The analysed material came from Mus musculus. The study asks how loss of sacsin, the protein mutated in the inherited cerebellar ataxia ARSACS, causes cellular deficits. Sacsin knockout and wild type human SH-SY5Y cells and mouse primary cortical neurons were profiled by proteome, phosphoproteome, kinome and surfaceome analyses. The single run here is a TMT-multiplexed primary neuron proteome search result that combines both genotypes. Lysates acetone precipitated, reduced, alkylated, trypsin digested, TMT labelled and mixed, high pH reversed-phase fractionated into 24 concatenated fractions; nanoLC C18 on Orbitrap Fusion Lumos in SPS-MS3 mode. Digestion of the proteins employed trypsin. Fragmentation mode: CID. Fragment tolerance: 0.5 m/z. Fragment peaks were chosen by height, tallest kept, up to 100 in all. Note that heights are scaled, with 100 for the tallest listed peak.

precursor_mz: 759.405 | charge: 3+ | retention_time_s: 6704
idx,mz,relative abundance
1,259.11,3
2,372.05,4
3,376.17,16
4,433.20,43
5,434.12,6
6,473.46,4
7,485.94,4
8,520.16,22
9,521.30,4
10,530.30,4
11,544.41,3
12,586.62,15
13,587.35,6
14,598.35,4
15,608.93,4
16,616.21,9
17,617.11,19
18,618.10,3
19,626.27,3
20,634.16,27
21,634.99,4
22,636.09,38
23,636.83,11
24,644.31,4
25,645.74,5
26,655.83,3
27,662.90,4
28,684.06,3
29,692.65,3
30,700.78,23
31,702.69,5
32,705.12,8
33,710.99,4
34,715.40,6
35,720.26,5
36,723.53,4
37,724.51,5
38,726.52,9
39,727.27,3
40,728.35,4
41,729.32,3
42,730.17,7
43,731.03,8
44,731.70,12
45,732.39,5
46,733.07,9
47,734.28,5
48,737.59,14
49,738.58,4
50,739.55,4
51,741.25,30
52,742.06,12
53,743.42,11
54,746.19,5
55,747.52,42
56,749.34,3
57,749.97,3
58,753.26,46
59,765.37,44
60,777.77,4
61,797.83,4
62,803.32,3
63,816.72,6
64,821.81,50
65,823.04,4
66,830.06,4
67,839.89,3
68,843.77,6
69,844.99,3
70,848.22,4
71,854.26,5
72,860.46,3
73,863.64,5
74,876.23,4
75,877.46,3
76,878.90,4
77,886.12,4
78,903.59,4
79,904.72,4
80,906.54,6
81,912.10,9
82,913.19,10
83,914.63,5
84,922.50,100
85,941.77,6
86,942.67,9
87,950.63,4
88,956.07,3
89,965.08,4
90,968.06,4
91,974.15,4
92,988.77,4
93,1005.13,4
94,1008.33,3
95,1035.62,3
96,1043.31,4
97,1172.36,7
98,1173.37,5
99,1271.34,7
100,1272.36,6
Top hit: (tmt)-GTGEGGLEELVEELNSGK(tmt)
Confidence in the match: confident
Other candidates: none
Mods: a TMT 6/10/11-plex tag on the N-terminus and a TMT 6/10/11-plex tag on K18
Monoisotopic mass: 2275.1949 Da
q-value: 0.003
Protein match: Drebrin-like protein (Dbnl, Q62418)
Precursor neutral mass: 2275.193 Da
Stretches of unproven order: G1-L10
What each peak is:
259.11,a1
376.17,y1
433.20,y2
434.12,y2 M+1
520.16,y3
521.30,y3 M+1
586.62,b10^2+
616.21,y4-H2O
617.11,y4-NH3
618.10,y4-NH3 M+1
634.16,y4
634.99,y4 M+1
636.09,b11^2+
700.78,b12^2+
747.52,y5
753.26,parent-H2O^3+
765.37,b13^2+
821.81,b14^2+
922.50,b16^2+